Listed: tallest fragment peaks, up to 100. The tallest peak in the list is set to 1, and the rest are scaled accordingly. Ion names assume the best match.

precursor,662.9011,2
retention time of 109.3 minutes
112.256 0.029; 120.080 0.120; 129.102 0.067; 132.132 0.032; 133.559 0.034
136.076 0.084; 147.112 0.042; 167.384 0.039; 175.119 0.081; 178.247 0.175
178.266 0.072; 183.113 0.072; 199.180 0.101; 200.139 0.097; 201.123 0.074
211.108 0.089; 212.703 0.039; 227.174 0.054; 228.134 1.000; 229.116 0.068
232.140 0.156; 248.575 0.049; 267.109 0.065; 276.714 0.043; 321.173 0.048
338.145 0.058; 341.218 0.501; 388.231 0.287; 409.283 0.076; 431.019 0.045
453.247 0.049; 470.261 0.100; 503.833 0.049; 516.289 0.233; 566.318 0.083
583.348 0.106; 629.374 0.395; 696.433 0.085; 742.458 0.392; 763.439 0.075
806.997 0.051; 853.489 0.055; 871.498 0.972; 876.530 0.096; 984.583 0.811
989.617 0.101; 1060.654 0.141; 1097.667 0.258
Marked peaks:
ion	m/z
y1 +R	175.119
y2 +G	232.140
y4 +GV	388.231
y5 +Q	516.289
y6 +I	629.374
y7 +L	742.458
y8 +E	871.498
y9 +I	984.583
y10 +I	1097.667
b2 +LN	228.134
b3 +I	341.218
b5 +IE	583.348
b6 +L	696.433
y8-H2O	853.489
b2-NH3	211.108
b5-NH3	566.318
a2	200.139
int(II-CO)	199.180
int(II)	227.174
int(NIIE)	470.261
Ranking:
  LNIIELIQGVGR: almost certain
Theoretical neutral mass: 1323.7874 Da | Precursor mass error: +0.2 ppm | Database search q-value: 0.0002 | Order not shown by the fragments: L1-N2, G9-V10

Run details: The proteins had been digested by trypsin. Fragmentation was done with HCD.